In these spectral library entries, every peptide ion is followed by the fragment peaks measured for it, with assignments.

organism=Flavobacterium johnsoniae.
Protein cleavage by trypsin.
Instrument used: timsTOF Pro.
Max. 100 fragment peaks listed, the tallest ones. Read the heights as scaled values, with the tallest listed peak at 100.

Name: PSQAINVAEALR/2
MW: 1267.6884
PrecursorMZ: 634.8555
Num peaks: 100
240.134 2
267.147 3
270.180 3
287.137 2 SQA internal
291.122 4
295.138 11 b_3-18
296.205 4
313.150 8 b_3
357.188 4
359.245 6 y_3
384.188 26 b_4
413.760 3
424.154 4
453.198 4
468.262 5
470.283 2
472.209 3
480.259 3
481.195 2
482.287 5
488.285 10 y_4
497.271 13 b_5
514.257 2
518.297 2
529.237 2
541.372 5
559.321 33 y_5
563.354 6
564.214 3
566.284 4
569.303 2
575.315 4
577.311 7 y_11-18^2
577.646 4
577.983 5
583.226 2
606.307 4
611.314 14 b_6
613.316 4
625.853 3 precursor-18^2
628.661 3
628.989 8
629.252 3
636.865 43
637.375 4
647.344 4
658.389 19 y_6
674.390 8
680.404 3
682.378 2
684.331 3
685.431 2
694.355 5
698.329 4
700.845 7
704.361 3
710.385 7 b_7
711.374 3
729.439 3
732.401 5
738.325 3
741.410 3
753.523 2
755.410 4 y_7-17
768.340 9
771.436 3
772.435 63 y_7
780.346 4
784.409 3
787.461 5
796.941 2
797.428 7
826.502 20
867.374 4
885.516 41 y_8
902.501 4
921.472 6
938.406 3
956.552 40 y_9
997.593 10
1015.579 3
1025.474 2
1035.605 4
1049.486 5
1066.600 5 y_10-18
1084.616 17 y_10
1154.630 3 y_11-17
1171.633 16 y_11
1191.620 7
1251.668 16
1253.685 7
1254.688 9
1268.700 100 precursor
1456.762 3
1477.813 4
1499.706 4
1570.735 6
1665.831 3
1754.843 3
1914.100 3
Match confidence: near certain

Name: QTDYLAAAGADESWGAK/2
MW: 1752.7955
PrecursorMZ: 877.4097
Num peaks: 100
230.112 2 b_2
275.173 4 y_3
279.094 2
284.094 2
327.131 11 b_3-18
328.126 5
345.141 9 b_3
371.147 2
380.147 6 TDY internal
400.180 2
406.207 3
445.170 3
457.215 2
461.242 4
463.185 20
465.231 3
477.245 2
480.211 10 a_4
487.205 2
490.197 5 b_4-18
491.180 28 b_4-17
493.201 14
508.205 23 b_4
510.234 2
520.247 3
535.261 3
548.282 7 y_5
550.286 4
560.269 3
564.265 5
576.265 4
577.270 5
579.243 6
581.283 3
586.254 5
593.297 9 a_5
603.276 8 b_5-18
604.262 33 b_5-17
607.297 7
619.220 2
621.288 13 b_5
622.293 27
632.336 2
635.296 4
636.308 6
649.305 2
657.290 2
664.328 3 a_6
674.318 6 b_6-18
675.303 23 b_6-17
677.309 26
679.342 2
692.331 22 b_6
694.325 4
706.333 2
719.332 2
721.330 3
735.369 3 a_7
745.342 3
746.347 18
747.335 7
763.368 21 b_7
788.353 2
790.383 3
792.353 7 y_7
793.360 15
807.405 2
816.390 3 b_8-18
817.383 12
834.400 18 b_8
860.403 3
860.893 2
863.385 6 y_8
864.393 11
874.436 5
892.429 4
920.412 31 y_9
921.417 69
923.467 7
951.483 2
991.449 22 y_10
992.452 59
1045.476 4
1062.486 20 y_11
1063.488 60
1078.487 3
1133.525 15 y_12
1134.528 58
1246.607 3 y_13
1247.608 28
1293.594 3
1410.668 5
1412.697 3
1693.814 4
1736.797 79
1748.922 3
1749.901 4
1754.813 72
1755.816 100
1760.879 7
Match confidence: near certain

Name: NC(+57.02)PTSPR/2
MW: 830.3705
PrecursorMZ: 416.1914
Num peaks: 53
182.335 1
241.028 1
255.151 5
258.054 2 b_2-17
272.167 4 y_2
276.083 2
279.659 1
324.096 1
328.114 1
329.185 1
341.195 1 y_3-18
342.158 4
350.648 1
356.191 1
359.140 1 C(+57.02)PT internal
359.203 4 y_3
360.651 2
369.172 2
376.221 1
398.677 3
400.217 1
402.647 1
407.697 2
427.225 1
442.238 2 y_4-18
460.252 20 y_4
461.193 1
470.227 2
487.221 1
504.256 1
507.336 1
513.277 3
516.295 1
527.295 3
539.049 1
539.296 10 y_5-18
540.279 4 y_5-17
552.250 1
555.178 1
555.275 1
557.306 100 y_5
569.084 1
571.258 2
580.301 1
593.242 2
651.327 1
658.418 1
664.233 1
676.307 2
727.324 7
850.533 1
857.434 2
1003.198 1
Match confidence: near certain

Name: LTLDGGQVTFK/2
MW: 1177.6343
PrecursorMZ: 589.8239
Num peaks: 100
201.120 4
215.135 7 b_2
242.078 6
245.128 3
264.138 5
273.124 9
282.178 5
294.182 5 y_2
297.128 3
330.171 7
340.125 5
350.192 4
358.136 4 DGGQ internal
384.150 4
388.189 3
395.226 8 y_3
397.147 3
403.222 5
406.223 5
418.221 4
420.188 3
420.708 5
426.117 6
436.283 5
442.550 6
449.724 6
461.285 4
466.195 6
476.280 3 y_4-18
478.681 4
494.300 9 y_4
499.226 4
501.270 5
502.749 8
505.761 16
516.253 10
521.265 5
531.291 7
533.283 11 y_10^2
535.243 6
542.175 6
542.293 6
543.233 8
546.253 5
547.819 7
553.248 6
555.242 10
565.312 8
574.316 4
582.291 11
608.324 3
623.366 4
631.345 4
644.364 19
646.295 10
647.356 4
648.333 5
671.336 9
679.387 14 y_6
693.323 4
702.325 3
718.380 8 y_7-18
735.854 7
736.394 36 y_7
737.415 8
744.379 4
750.395 14
755.425 9
761.376 4
770.944 8
771.424 6
773.425 29
775.451 9
780.385 4
784.372 5
800.328 5
803.373 4
814.469 5
830.472 5
851.424 100 y_8
865.509 5
867.453 6 b_9-18
873.494 3
881.411 9
885.498 7
886.523 17
947.515 7
964.515 63 y_9
980.467 6
1010.536 5
1011.477 7
1031.528 5
1048.564 4
1050.585 3
1056.495 5
1065.562 12 y_10
1066.560 28
1068.495 3
1079.502 4
1159.625 92
Match confidence: near certain